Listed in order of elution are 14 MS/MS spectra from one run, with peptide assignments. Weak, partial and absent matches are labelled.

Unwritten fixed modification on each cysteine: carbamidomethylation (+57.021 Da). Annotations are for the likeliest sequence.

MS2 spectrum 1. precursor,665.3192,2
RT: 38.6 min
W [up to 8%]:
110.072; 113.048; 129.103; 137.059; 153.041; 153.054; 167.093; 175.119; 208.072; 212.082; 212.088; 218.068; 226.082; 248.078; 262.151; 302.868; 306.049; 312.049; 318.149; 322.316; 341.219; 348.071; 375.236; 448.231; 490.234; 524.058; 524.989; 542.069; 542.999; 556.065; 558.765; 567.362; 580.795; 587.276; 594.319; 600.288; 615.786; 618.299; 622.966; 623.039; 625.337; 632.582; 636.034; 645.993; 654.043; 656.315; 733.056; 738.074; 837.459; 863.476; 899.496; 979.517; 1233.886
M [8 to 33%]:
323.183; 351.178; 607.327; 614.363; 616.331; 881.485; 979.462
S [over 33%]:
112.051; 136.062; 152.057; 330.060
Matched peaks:
175.119,y1 +R
262.151,y2 +S
375.236,y3 +L
614.363,y6 +PAA
979.462,y9 +PTS(ph)
490.234,y9^2
558.765,y10^2 +H
587.276,y11^2 +G
615.786,y12^2 +G
351.178,b4
448.231,b5 +P
881.485,y9-98
618.299,b7-98
129.103,a2
323.183,a4
616.331,precursor-98^2
656.315,precursor-18^2
110.072,imm H
Hits:
#1 VGGHPTS(ph)PAALSR (more likely than not)
#2 VGGHPT(ph)SPAALSR (less likely)

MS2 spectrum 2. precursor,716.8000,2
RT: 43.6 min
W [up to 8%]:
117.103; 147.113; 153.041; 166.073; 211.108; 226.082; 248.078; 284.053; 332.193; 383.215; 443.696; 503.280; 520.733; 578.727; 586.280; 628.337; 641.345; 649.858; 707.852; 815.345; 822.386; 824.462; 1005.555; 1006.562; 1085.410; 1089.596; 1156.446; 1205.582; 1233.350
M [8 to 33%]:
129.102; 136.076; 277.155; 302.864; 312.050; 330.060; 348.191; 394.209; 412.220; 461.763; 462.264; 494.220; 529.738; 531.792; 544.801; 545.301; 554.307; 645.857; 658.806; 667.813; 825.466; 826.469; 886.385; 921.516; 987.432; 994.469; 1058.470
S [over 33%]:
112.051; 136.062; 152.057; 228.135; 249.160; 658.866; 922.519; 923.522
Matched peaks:
383.215,y3 +HAR
1085.410,y9
1156.446,y10 +A
578.727,y10^2
277.155,b2 +YL
348.191,b3 +A
815.345,y7-98
886.385,y8-98
443.696,y8-98^2
987.432,y9-98
494.220,y9-98^2
1058.470,y10-98
529.738,y10-98^2
586.280,y11-98^2
249.160,a2
667.813,precursor-98^2
136.076,imm Y
Hits:
#1 YLATAS(ph)TM(ox)DHAR (more likely than not)
#2 YLATAST(ph)M(ox)DHAR (less likely)

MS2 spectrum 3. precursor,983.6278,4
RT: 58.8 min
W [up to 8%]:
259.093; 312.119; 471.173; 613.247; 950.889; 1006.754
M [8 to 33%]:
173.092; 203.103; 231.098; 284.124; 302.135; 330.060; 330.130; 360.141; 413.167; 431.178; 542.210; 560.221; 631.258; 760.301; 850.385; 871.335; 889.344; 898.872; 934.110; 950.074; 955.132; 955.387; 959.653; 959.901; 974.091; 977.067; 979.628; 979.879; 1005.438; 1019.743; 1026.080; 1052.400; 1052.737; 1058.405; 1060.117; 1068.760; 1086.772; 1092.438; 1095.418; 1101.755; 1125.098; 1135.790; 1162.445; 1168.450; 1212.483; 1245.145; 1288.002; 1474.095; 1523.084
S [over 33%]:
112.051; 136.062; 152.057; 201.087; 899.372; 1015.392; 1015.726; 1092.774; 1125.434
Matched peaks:
1005.438,y9
201.087,b2 +AE
302.135,b3 +T
431.178,b4 +E
560.221,b5 +E
631.258,b6 +A
760.301,b7 +E
889.344,b8 +E
1052.400,y18-17^2
284.124,b3-18
413.167,b4-18
542.210,b5-18
613.247,b6-18
871.335,b8-18
173.092,a2
Hits:
#1 AETEEAEEPEEDGEEHVCVSAS(ph)KHS(ph)PTEDEESAK (less likely)
#2 AETEEAEEPEEDGEEHVCVS(ph)ASKHS(ph)PTEDEESAK (less likely)
#3 AETEEAEEPEEDGEEHVCVSASKHS(ph)PTEDEES(ph)AK (less likely)
#4 AETEEAEEPEEDGEEHVCVS(ph)AS(ph)KHSPTEDEESAK (less likely)

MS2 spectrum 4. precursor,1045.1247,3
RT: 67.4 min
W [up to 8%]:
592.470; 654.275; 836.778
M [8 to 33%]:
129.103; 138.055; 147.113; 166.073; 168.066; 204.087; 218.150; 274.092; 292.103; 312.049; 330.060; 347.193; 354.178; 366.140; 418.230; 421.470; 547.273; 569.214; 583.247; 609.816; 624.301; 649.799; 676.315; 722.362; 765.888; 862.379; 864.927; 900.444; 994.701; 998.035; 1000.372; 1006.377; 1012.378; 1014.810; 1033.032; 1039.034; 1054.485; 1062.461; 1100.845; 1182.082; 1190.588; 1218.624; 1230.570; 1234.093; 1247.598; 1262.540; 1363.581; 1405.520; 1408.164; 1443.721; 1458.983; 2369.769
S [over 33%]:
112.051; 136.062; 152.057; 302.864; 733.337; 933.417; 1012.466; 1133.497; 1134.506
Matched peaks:
147.113,y1 +K
1134.506,y11
1247.598,y12 +I
624.301,y12^2
1443.721,y14 +PV
722.362,y14^2
864.927,y17^2 +PST
900.444,y18^2 +A
1234.093,y26^2
1405.520,b15
129.103,y1-18
1230.570,y12-17
569.214,b6-98
654.275,b15-98^2
1262.540,b27-17^2
1012.466,precursor-98^3
Hits:
#1 S(ph)HMSGSPGPGGSNTAPSTPVIGGSDKPGMEEK (highly likely)
Monoisotopic mass: 3132.3529 Da | Bonds covered: 7 of 31

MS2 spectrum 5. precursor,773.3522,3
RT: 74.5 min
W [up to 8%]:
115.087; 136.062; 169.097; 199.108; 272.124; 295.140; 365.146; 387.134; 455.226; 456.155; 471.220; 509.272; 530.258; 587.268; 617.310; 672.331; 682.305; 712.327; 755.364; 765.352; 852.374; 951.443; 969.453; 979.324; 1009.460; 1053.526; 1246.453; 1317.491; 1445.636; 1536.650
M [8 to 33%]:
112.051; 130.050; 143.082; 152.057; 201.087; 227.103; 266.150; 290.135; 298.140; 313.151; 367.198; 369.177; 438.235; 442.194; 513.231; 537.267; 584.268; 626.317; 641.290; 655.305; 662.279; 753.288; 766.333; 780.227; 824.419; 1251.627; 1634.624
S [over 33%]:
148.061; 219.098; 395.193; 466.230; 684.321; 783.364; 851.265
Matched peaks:
824.419,y8
1053.526,y10 +TQ
1251.627,y12 +PT
626.317,y12^2
617.310,y12-18^2
682.305,b7-98
969.453,b10-98
Hits:
#1 AT(ph)PATEESTVPTTQSSAM(ox)LATK (less likely)
#2 ATPAT(ph)EESTVPTTQSSAM(ox)LATK (less likely)
#3 ATPATEES(ph)TVPTTQSSAM(ox)LATK (less likely)
#4 ATPATEEST(ph)VPTTQSSAM(ox)LATK (less likely)

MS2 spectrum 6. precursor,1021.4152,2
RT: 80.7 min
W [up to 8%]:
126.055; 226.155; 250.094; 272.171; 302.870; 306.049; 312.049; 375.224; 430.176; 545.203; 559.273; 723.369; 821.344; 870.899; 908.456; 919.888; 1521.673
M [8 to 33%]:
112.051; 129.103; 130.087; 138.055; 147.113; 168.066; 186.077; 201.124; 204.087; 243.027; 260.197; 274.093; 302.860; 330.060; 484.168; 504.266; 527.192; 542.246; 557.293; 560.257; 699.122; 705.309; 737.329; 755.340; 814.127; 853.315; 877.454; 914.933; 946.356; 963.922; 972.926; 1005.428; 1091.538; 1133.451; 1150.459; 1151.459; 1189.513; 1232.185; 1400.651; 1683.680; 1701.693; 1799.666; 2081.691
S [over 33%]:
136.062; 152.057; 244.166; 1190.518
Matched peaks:
147.113,y1 +K
244.166,y2 +P
557.293,y5 +PTD
821.344,y7 +PS(ph)
1005.428,y9 +PS
1189.513,y11 +PS
853.315,b8
129.103,y1-18
130.087,y1-17
226.155,y2-18
723.369,y7-98
1091.538,y11-98
545.203,b6-98
755.340,b8-98
Hits:
#1 M(ox)GPSSS(ph)PIPSPSPS(ph)PTDPK (about even)
#2 M(ox)GPSS(ph)SPIPSPSPS(ph)PTDPK (less likely)
#3 M(ox)GPS(ph)SSPIPSPSPS(ph)PTDPK (less likely)

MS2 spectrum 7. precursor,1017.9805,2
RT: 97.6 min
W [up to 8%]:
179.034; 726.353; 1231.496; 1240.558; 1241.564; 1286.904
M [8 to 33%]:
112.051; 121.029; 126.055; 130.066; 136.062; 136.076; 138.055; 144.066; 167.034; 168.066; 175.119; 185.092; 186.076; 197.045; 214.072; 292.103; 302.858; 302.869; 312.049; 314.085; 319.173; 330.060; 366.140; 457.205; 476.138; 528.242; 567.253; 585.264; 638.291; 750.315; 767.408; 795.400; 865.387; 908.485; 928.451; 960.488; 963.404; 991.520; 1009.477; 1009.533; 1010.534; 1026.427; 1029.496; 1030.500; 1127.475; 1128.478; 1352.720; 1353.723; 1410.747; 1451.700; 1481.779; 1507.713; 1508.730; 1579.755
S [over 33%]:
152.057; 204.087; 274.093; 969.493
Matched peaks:
175.119,y1 +R
319.173,y3 +GS
1026.427,y9
1127.475,y10 +T
1240.558,y11 +L
1507.713,y14 +GPL
185.092,b2 +SP
457.205,b6
528.242,b7 +A
585.264,b8 +G
795.400,b10 +PL
908.485,b11 +L
1009.533,b12 +T
928.451,y9-98
1029.496,y10-98
1352.720,y13-98
567.253,b8-18
991.520,b12-18
767.408,a10
1128.478,y10 13C
1241.564,y11 13C
Hits:
#1 SPSGGAAGPLLTPSQS(ph)LDGSR (about even)
#2 SPSGGAAGPLLTPS(ph)QSLDGSR (less likely)

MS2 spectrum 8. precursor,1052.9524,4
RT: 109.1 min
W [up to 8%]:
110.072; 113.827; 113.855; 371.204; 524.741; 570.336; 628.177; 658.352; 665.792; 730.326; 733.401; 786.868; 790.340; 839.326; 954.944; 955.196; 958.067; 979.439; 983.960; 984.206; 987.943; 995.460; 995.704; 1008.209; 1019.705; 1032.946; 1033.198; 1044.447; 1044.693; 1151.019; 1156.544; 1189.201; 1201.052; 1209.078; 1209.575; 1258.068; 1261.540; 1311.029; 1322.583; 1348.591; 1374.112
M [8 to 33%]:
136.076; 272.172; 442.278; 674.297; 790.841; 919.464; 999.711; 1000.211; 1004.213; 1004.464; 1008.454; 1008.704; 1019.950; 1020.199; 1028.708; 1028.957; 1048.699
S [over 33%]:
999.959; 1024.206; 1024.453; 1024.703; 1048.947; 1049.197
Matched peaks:
371.204,y3 +SHK
658.352,y6 +SSL
524.741,y9^2 +M(ox)QD
674.297,y12^2 +PSD
839.326,y14^2 +YS(ph)
790.340,y14-98^2
1261.540,y23-98^2
628.177,b5-17
1322.583,b13-17
786.868,b15-17^2
1151.019,b22-17^2
1258.068,b24-17^2
1048.699,precursor-17^4
110.072,imm H
136.076,imm Y
790.841,y14-98^2 13C
1048.947,precursor-17^4 13C
1049.197,precursor-17^4 13C2
Hits:
#1 QS(ph)PDHPTVGAGVLHITENGPTEVDYS(ph)PSDM(ox)QDSSLSHK (about even)

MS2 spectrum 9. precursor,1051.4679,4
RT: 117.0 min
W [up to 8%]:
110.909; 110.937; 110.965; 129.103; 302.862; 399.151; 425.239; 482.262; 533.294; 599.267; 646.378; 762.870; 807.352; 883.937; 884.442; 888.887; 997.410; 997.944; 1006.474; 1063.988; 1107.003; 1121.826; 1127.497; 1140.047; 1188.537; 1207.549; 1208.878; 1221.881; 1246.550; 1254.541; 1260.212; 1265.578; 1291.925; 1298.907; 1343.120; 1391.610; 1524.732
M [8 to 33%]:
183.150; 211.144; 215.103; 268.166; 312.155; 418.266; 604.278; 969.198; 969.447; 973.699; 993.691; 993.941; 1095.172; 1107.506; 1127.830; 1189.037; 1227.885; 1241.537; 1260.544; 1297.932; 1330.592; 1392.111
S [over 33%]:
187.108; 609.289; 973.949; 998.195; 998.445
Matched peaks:
418.266,y4
533.294,y5 +D
646.378,y6 +L
1524.732,y14
762.870,y14^2
883.937,y16^2 +NK
1107.003,y20^2
1188.537,y21^2 +Y
1391.610,y25^2
1127.497,y30^3
1260.212,y34^3
997.944,y36^4 +PL
215.103,b2 +DV
312.155,b3 +P
425.239,b4 +L
482.262,b5 +G
129.103,y1-18
187.108,a2
884.442,y16^2 13C
1107.506,y20^2 13C
1189.037,y21^2 13C
1392.111,y25^2 13C
Hits:
#1 DVPLGPEDPKEEDGSFDYSDEDNKPLQGSQTS(ph)LDGTIK (about even)
#2 DVPLGPEDPKEEDGSFDYSDEDNKPLQGS(ph)QTSLDGTIK (less likely)
#3 DVPLGPEDPKEEDGSFDYSDEDNKPLQGSQT(ph)SLDGTIK (less likely)

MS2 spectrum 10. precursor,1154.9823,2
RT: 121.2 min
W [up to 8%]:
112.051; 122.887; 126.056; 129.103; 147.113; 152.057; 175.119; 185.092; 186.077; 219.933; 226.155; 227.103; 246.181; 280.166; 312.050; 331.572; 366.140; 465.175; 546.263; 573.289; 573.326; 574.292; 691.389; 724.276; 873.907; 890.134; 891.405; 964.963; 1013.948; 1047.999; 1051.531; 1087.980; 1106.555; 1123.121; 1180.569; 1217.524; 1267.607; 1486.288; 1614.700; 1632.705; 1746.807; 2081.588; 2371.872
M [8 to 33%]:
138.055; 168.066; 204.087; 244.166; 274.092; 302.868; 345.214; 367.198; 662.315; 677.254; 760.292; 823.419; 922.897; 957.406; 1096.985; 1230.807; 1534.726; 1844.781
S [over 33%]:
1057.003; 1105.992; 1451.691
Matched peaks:
147.113,y1 +K
244.166,y2 +P
345.214,y3 +T
573.326,y5 +EV
823.419,y7 +SY
1051.531,y9 +EV
1180.569,y10 +E
1267.607,y11 +S
1451.691,y13 +PS
1632.705,y14 +T(ph)
1844.781,y16 +PD
922.897,y16^2
185.092,b2 +SP
465.175,b4 +LS(ph)
677.254,b6 +PD
129.103,y1-18
226.155,y2-18
1534.726,y14-98
1614.700,y14-18
1746.807,y16-98
873.907,y16-98^2
957.406,y17-98^2
1013.948,y18-98^2
280.166,b3-18
367.198,b4-98
760.292,b7-98
1105.992,precursor-98^2
Hits:
#1 SPLS(ph)PDT(ph)PSSEEVSYEVTPK (almost certain)
Monoisotopic mass: 2307.9437 Da | Bonds covered: 12 of 19

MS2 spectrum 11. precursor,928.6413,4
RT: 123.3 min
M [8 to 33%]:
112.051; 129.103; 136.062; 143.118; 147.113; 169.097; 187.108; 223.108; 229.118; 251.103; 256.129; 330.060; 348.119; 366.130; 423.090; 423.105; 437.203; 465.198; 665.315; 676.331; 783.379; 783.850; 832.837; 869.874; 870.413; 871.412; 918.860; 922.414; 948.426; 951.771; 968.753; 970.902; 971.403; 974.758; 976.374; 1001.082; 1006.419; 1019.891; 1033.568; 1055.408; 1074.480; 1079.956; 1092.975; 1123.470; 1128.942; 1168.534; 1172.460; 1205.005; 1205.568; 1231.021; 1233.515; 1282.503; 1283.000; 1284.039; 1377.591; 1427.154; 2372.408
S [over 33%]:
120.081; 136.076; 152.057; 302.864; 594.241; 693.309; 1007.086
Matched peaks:
147.113,y1 +K
832.837,y13^2
918.860,y15^2 +GD
976.374,y16^2 +D
1019.891,y17^2 +S
1055.408,y18^2 +A
1128.942,y19^2 +F
1172.460,y20^2 +S
1282.503,y22^2 +GY
1007.086,y27^3
251.103,b2 +YS
366.130,b3 +D
465.198,b4 +V
594.241,b5 +E
693.309,b6 +V
948.426,b9 +PAS
1205.568,b12 +VTG
129.103,y1-18
783.850,y13-98^2
869.874,y15-98^2
970.902,y17-98^2
1006.419,y18-98^2
1079.956,y19-98^2
1123.470,y20-98^2
1205.005,y21-98^2
1233.515,y22-98^2
1284.039,y23-98^2
348.119,b3-18
223.108,a2
437.203,a4
665.315,a6
169.097,int. PA
187.108,int. SV
229.118,int. VE
256.129,int. PAS
120.081,imm F
136.076,imm Y
971.403,y17-98^2 13C
1283.000,y22^2 13C
Hits:
#1 YSDVEVPASVTGYSFASDGDSGTCS(ph)PLRHS(ph)FQK (about even)
#2 YSDVEVPASVTGYSFASDGDS(ph)GTCS(ph)PLRHSFQK (less likely)
#3 YSDVEVPASVTGYSFASDGDSGT(ph)CS(ph)PLRHSFQK (less likely)
#4 YSDVEVPASVTGYSFASDGDS(ph)GTCSPLRHS(ph)FQK (less likely)

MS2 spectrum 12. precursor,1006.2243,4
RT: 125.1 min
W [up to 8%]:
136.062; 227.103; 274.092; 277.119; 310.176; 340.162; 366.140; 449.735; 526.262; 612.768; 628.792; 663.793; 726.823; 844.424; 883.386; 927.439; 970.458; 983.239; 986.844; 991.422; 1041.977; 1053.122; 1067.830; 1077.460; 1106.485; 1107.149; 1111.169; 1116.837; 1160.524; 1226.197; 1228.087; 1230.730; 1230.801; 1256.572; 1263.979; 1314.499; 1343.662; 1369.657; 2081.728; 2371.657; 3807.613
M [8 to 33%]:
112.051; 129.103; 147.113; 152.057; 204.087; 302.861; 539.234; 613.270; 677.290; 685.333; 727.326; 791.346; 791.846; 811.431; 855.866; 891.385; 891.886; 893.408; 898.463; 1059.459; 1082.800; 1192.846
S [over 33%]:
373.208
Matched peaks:
147.113,y1 +K
373.208,y3 +PE
811.431,y7
898.463,y8 +S
449.735,y8^2
1256.572,b11
628.792,b11^2
1369.657,b12 +L
685.333,b12^2
129.103,y1-18
1160.524,y21-18^2
1228.087,b23-17^2
340.162,int. PQN
Hits:
#1 KQQGLEDAEQELLSDDASSVSQIQS(ph)QTQSPQNVPEK (less likely)
#2 KQQGLEDAEQELLSDDASSVSQIQSQT(ph)QSPQNVPEK (less likely)
#3 KQQGLEDAEQELLSDDAS(ph)SVSQIQSQTQSPQNVPEK (less likely)
#4 KQQGLEDAEQELLS(ph)DDASSVSQIQSQTQSPQNVPEK (less likely)

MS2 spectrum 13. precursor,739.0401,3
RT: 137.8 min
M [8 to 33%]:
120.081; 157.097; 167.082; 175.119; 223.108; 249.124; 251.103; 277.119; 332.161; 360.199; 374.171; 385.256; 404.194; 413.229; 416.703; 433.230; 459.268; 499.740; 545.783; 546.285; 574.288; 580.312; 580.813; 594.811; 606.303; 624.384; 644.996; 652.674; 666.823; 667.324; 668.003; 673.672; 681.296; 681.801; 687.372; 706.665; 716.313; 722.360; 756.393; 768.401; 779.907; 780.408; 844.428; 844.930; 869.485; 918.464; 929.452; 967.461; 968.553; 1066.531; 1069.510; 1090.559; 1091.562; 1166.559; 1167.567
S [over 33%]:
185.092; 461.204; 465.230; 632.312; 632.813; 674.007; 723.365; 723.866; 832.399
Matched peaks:
175.119,y1 +R
385.256,y3 +PI
722.360,y6 +GLS(ph)
967.461,y9 +SSA
1066.531,y10 +V
251.103,b2 +SY
624.384,y6-98
869.485,y9-98
968.553,y10-98
223.108,a2
Hits:
#1 SYSTSSPINIVVSSAGLS(ph)PIR (highly likely)
Monoisotopic mass: 2214.0933 Da | Bonds covered: 6 of 20

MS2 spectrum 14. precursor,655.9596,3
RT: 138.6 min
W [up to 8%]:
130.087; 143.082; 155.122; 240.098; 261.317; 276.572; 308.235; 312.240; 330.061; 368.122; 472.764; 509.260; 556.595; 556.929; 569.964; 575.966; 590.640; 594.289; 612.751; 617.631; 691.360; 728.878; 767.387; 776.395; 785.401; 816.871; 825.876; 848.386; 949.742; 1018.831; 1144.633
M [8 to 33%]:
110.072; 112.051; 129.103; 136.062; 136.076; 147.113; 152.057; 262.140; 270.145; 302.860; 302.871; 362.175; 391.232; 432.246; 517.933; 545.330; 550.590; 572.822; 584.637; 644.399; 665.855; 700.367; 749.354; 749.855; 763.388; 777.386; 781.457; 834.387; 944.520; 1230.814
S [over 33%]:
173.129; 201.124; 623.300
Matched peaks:
147.113,y1 +K
262.140,y2 +D
432.246,y4 +GL
545.330,y5 +L
644.399,y6 +V
781.457,y7 +H
391.232,y7^2
944.520,y8 +Y
472.764,y8^2
1144.633,y10 +SL
572.822,y10^2
665.855,y12^2 +GE
749.354,y13^2 +S(ph)
201.124,b2 +SL
368.122,b3 +S(ph)
129.103,y1-18
130.087,y1-17
700.367,y13-98^2
834.387,y15-98^2
270.145,b3-98
612.751,b11-98^2
173.129,a2
623.300,precursor-98^3
110.072,imm H
136.076,imm Y
749.855,y13^2 13C
Hits:
#1 SLS(ph)TS(ph)GESLYHVLGLDK (highly likely)
#2 SLST(ph)S(ph)GESLYHVLGLDK (less likely)
Monoisotopic mass: 1964.8534 Da | Bonds covered: 12 of 16

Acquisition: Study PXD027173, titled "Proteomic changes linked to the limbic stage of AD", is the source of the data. Sampled organism(s): Homo sapiens. Experimental condition: material: brain tissue, entorhinal cortex; clinical group: Alzheimer's disease (Braak stage III-IV); extract: Fe(III)-IMAC phosphopeptide enrichment. Enzyme used for proteolysis: trypsin. Fragmentation by HCD; spectra measured on Q Exactive HF.